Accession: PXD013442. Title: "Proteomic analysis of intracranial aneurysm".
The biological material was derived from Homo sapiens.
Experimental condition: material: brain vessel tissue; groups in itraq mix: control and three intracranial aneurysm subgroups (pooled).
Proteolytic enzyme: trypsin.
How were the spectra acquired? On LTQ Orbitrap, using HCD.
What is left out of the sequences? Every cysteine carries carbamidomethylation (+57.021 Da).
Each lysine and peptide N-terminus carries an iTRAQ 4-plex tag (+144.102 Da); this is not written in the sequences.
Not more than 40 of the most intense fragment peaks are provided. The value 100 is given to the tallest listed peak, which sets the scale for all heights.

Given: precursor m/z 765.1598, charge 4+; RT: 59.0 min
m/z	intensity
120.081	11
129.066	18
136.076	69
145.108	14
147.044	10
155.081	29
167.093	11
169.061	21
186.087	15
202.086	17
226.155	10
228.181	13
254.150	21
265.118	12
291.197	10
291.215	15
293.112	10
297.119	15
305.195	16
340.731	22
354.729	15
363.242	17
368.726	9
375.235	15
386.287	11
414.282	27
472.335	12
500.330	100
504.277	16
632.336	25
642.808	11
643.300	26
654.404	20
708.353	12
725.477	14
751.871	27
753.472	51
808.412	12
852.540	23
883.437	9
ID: no reliable match